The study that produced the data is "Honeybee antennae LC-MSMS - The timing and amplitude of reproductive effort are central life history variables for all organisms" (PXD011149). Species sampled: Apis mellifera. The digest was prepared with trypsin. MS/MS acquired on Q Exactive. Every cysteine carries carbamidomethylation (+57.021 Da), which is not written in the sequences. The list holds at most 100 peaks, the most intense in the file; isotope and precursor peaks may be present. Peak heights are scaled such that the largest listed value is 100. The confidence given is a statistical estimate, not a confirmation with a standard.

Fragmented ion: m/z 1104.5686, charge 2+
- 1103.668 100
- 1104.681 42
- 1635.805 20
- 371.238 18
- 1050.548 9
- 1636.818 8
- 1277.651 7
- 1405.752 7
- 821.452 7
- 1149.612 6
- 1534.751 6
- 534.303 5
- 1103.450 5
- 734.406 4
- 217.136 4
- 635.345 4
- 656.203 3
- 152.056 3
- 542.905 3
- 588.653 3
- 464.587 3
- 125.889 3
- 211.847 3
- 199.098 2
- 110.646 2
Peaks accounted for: 371.238 = y3+ +PVR | 534.303 = y4+ +Y | 635.345 = y5+ +T | 734.406 = y6+ +V | 821.452 = y7+ +S | 1050.548 = y9+ +TQ | 1149.612 = y10+ +V | 1277.651 = y11+ +Q | 1405.752 = y12+ +Q | 1534.751 = y13+ +E | 1635.805 = y14+ +T | 217.136 = a2+ | 1636.818 = y14+ isotope
Best hit: MINTLTEQQVTQSVTYPVR, 99%
PTMs: none | Molecular formula: C95H158N26O32S | Calculated mass: 2207.1256 Da | Precursor error: -1.3 ppm | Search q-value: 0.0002 | Protein: Protein FAM151B isoform X1 (LOC725548, A0A7M7L1B9) | Residues: 208-226 | Taxon: Apis mellifera